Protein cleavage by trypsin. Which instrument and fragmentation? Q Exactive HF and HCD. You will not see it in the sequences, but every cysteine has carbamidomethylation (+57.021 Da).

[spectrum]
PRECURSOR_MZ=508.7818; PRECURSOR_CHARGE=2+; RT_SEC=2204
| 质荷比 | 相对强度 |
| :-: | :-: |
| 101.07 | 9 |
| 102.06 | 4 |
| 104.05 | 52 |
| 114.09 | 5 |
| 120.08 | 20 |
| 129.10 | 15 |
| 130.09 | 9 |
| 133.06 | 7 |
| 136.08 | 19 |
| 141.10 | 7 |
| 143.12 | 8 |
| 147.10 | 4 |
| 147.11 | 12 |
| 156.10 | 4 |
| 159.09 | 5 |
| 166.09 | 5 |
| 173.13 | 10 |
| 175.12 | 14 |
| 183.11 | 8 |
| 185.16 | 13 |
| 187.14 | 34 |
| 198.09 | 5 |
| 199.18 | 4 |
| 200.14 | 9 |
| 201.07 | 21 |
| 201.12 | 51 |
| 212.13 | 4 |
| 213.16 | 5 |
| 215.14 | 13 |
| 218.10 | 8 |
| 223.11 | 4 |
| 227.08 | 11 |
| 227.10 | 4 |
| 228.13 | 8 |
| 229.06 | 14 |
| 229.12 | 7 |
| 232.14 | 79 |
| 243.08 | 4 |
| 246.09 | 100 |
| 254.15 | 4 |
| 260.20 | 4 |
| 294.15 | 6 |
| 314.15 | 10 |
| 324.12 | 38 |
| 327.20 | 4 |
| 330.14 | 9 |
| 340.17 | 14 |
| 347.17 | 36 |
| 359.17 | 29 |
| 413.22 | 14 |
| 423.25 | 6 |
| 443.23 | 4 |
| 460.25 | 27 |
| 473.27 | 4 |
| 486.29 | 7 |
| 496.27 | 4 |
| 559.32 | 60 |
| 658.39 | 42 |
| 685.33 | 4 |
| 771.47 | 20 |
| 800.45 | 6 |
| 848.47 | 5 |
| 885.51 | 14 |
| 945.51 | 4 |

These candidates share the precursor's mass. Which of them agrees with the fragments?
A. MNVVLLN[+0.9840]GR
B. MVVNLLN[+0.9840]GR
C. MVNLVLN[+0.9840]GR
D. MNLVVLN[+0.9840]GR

D fits best. Matching the b and y ions to the spectrum gives 7 for A, 5 for B, 6 for C and 10 for D.

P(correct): 99%
What each peak is: 104.05 immonium M | 175.12 y1 | 185.16 internal LV-CO | 200.14 internal NL-CO | 201.12 internal LN[+0.9840]-CO | 213.16 internal LV | 218.10 a2 | 228.13 internal NL | 229.06 b2-NH3 | 229.12 internal LN[+0.9840] | 232.14 y2 | 246.09 b2 | 327.20 internal NLV | 330.14 y3-NH3 | 347.17 y3 | 359.17 b3 | 443.23 y4-NH3 | 460.25 y4 | 559.32 y5 | 658.39 y6 | 771.47 y7 | 885.51 y8